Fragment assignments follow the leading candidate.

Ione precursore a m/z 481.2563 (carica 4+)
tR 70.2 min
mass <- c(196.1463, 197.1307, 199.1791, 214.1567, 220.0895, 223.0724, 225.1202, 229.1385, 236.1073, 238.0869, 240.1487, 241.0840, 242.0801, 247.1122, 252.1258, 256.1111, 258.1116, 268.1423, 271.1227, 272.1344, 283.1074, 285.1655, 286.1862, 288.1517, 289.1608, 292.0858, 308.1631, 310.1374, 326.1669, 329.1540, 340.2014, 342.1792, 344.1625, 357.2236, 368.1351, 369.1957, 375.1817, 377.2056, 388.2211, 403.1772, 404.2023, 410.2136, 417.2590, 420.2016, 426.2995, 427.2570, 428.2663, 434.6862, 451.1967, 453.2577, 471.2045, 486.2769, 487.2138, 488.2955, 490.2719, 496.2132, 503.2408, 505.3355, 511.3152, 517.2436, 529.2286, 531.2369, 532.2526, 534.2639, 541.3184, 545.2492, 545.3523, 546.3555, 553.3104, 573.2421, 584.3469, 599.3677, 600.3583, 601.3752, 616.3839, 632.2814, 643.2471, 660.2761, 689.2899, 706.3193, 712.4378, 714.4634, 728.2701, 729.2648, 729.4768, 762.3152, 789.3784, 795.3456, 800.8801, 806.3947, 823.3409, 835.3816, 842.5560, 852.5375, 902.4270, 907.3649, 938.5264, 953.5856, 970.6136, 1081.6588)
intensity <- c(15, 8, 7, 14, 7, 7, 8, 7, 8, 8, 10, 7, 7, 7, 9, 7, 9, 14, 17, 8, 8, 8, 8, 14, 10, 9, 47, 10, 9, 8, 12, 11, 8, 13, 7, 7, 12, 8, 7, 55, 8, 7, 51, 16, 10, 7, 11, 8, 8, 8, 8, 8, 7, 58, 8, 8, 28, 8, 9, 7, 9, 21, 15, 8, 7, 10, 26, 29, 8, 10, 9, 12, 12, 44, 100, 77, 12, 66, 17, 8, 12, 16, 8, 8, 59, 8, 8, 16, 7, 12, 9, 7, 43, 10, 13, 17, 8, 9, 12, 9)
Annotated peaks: 417.2590 [y3 +NRK]; 545.3523 [y4 +K]; 616.3839 [y5 +A]; 729.4768 [y6 +I]; 842.5560 [y7 +L]; 970.6136 [y8 +Q]; 403.1772 [b3 +DMR]; 531.2369 [b4 +Q]; 660.2761 [b5 +E]; 823.3409 [b6 +Y]; 286.1862 [y2-17]; 599.3677 [y5-17]; 712.4378 [y6-17]; 953.5856 [y8-17]; 1081.6588 [y9-18]; 541.3184 [y9-18^2]; 643.2471 [b5-17]; 375.1817 [a3]; 503.2408 [a4]; 632.2814 [a5]; 795.3456 [a6]; 545.2492 [internal MRQE]
Putative peptide: DMRQEYEQLIAKNRK
Confidence in the match: near certain
Alternatives: n/a
Formula: C81H136N26O26S | Matched intensity: 43% | Bonds covered: 10 of 14 | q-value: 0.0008 | Precursor neutral mass: 1920.996 Da

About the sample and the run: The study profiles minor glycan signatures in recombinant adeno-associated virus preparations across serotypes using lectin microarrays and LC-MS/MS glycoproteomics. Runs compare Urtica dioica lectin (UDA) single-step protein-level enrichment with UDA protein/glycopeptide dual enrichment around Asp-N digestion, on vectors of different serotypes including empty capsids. Conditions of this sample: organism: adeno-associated virus (recombinant vector); material: purified recombinant AAV vector preparation. Proteins were cut into peptides with Asp-N. MS/MS acquired on timsTOF fleX MALDI-2.